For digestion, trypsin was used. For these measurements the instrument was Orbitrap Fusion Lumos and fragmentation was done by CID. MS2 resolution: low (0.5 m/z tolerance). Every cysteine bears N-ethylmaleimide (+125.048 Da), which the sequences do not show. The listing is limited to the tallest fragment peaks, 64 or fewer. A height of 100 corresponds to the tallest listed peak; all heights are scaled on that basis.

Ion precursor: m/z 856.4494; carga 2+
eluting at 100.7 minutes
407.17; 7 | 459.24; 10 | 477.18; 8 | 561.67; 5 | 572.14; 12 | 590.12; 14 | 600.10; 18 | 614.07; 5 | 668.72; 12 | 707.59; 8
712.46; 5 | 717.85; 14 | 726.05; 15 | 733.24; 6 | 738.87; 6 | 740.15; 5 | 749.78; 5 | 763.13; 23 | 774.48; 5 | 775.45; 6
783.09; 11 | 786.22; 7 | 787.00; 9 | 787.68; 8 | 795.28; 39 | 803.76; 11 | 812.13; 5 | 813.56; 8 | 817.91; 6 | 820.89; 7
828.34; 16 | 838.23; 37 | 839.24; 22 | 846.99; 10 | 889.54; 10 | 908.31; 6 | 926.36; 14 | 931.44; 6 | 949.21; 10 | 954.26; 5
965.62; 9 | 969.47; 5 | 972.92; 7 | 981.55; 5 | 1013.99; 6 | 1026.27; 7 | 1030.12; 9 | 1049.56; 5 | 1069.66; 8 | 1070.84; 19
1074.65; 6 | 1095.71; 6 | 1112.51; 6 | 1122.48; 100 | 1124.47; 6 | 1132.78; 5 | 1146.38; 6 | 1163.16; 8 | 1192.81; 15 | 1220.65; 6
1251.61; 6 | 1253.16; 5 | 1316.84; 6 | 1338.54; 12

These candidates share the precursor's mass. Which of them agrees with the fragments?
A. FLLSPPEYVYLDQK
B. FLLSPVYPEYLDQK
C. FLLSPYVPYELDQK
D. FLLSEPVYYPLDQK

It is D, FLLSEPVYYPLDQK. b and y ions matched to peaks: 4 for A, 6 for B, 6 for C and 13 for D.

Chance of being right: 0.99
Fragment annotation:
561.67 → y9^2+
572.14 → b5-H2O
590.12 → b5
600.10 → y5
763.13 → y6
783.09 → y13^2+
786.22 → b7
908.31 → y7-H2O
926.36 → y7
931.44 → b8-H2O
949.21 → b8
1112.51 → b9
1122.48 → y9
1251.61 → y10
1338.54 → y11